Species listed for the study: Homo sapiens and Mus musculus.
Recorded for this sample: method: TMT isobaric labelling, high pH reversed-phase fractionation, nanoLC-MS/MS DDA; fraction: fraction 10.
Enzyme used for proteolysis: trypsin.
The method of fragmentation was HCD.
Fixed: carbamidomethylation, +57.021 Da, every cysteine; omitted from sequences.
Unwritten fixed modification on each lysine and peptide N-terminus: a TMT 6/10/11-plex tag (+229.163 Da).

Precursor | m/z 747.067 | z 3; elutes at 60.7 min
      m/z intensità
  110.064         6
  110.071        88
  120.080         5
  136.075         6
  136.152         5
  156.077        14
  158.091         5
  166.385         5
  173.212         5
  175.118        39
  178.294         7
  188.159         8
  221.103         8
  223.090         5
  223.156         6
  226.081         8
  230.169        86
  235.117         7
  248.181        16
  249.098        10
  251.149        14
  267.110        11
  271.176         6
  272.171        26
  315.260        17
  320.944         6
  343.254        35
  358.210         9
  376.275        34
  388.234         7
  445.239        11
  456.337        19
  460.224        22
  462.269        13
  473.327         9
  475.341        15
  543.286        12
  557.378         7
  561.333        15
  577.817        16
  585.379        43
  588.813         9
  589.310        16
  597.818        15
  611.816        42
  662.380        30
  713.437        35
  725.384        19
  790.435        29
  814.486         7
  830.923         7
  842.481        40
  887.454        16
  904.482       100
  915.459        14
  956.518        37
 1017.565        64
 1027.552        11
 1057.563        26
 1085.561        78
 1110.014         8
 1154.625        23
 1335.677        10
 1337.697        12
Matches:
1) ILEQENEHLNQTVSSLR (prob. 99%)
PTMs: only the fixed ones; Formula: C92[13C]4H160N27[15N]O33; Matched intensity: 75%; Backbone bonds with an ion: 14 of 16; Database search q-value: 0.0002; Order not fixed by the main ion series: S14-L16
Fragment assignments:
  904.48 y8
  110.07 immonium H
  230.17 whole tag
  1085.56 b7
  1017.57 y9
  585.38 b3
  611.82 b8++
  842.48 b5
  175.12 y1
  956.52 b6
  343.25 b1
  713.44 b4
  662.38 y6
  790.44 y7
  1057.56 a7
  1154.63 y10
  456.34 b2
  725.38 b10++
  315.26 a1
  577.82 y10++
  887.45 y8-NH3
  561.33 y5
  251.15 int. HL
  462.27 y4
  267.11 int. EH
  445.24 y4-NH3
  249.10 int. EH-H2O
  358.21 y3-NH3
  557.38 a3
  814.49 a5
  830.92 b12-H2O++
  223.16 int. HL-CO
  271.18 y2-NH3
  158.09 y1-NH3